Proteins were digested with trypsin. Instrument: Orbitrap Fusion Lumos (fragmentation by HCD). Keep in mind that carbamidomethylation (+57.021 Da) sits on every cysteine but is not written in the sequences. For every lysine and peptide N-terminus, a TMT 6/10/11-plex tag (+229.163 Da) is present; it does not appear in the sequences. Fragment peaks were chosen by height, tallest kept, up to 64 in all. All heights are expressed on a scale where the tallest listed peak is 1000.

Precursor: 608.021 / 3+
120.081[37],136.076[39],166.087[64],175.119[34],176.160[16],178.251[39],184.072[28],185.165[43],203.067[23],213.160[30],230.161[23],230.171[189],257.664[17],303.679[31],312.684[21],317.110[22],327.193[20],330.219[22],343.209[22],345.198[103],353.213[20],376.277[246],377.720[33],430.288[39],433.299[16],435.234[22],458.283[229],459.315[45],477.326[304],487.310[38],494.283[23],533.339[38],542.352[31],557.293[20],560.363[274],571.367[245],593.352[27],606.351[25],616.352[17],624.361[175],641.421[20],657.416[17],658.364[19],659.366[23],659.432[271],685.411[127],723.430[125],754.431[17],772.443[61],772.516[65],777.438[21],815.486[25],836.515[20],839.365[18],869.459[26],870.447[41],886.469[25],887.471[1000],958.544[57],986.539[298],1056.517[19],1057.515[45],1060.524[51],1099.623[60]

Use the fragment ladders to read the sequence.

The neutral mass of the precursor (m/z 608.021, 3+) is 1821.041 Da.

y ladder as read from the C-terminus, with water plus a proton (19.018) as the base:
y1 376.277: +357.259 = K(+229.16)
y2 477.326: +101.049 = T
y3 624.361: +147.035 = M(+15.99)
y4 723.430: +99.069 = V
y5 836.515: +113.085 = L/I
Between the last y ion and the whole peptide (MH+): 985.53 = a stretch of undetermined residues

The b series is read from the N-terminus and starts from a proton (1.007):
b1 345.198: +344.191 = D with the terminal +229.16
b2 458.283: +113.085 = L/I
b3 571.367: +113.084 = L/I
b4 685.411: +114.044 = N
b5 772.443: +87.032 = S
b6 887.471: +115.028 = D
b7 986.539: +99.068 = V
b8 1099.623: +113.084 = L/I

Match = DLLNSDVIVM(+15.99)TK, mass (calc.) = 1821.032 Da. The masses do not tell L from I, so that choice is not read from the ladders.

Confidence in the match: 99%
Marked peaks: 185.165: internal VI-CO, 203.067: internal SD, 213.160: internal VI, 230.161: y2-H2O++, 230.171: intact tag, 303.679: y3-H2O++, 312.684: y3++, 317.110: internal NSD, 345.198: b1, 353.213: y4-H2O++, 376.277: y1, 430.288: a2, 458.283: b2, 459.315: y2-H2O, 477.326: y2, 560.363: y3-CH4SO, 571.367: b3, 606.351: y3-H2O, 624.361: y3, 657.416: a4, 659.432: y4-CH4SO, 685.411: b4, 723.430: y4, 754.431: b5-H2O, 772.443: b5, 772.516: y5-CH4SO, 836.515: y5, 869.459: b6-H2O, 870.447: b6-NH3, 887.471: b6, 958.544: a7, 986.539: b7, 1099.623: b8